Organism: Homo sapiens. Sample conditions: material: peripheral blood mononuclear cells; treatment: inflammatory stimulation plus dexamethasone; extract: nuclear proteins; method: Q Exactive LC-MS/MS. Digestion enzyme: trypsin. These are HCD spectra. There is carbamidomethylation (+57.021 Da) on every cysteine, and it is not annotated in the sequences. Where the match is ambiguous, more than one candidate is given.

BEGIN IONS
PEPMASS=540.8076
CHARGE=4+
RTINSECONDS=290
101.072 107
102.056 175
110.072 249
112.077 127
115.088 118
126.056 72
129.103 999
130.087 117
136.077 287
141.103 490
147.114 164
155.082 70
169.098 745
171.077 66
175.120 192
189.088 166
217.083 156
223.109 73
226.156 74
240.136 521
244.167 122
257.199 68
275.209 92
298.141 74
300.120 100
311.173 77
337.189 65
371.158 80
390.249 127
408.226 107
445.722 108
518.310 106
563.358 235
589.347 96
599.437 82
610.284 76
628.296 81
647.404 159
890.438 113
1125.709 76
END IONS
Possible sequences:
1. SETAPAAPAAPAPAEKTPVKKK (confidence 0.90)
Elemental formula: C96H162N26O30
Calculated monoisotopic mass: 2159.1950 Da
Precursor error: +2.9 ppm
Bond coverage: 6 of 21
Source protein: Histone H1.4 (H1-4, P10412)
Location: 2-23
Protein's organism: Homo sapiens
Order taken from the database: S1-E2, T3-A7, P8-A10, P11-A12, P13-K20
Annotated peaks: 147.11 y1, 275.21 y2, 1125.71 y10, 563.36 y10²⁺, 647.40 y12²⁺, 217.08 b2, 628.30 b7, 129.10 y1-H2O, 130.09 y1-NH3, 257.20 y2-H2O, 300.12 b3-H2O, 371.16 b4-H2O, 610.28 b7-H2O, 189.09 a2, 240.14 int(APA), 298.14 int(PAE), 311.17 int(APAA), 337.19 int(PAAP), 408.23 int(PAAPA), 102.06 imm(E)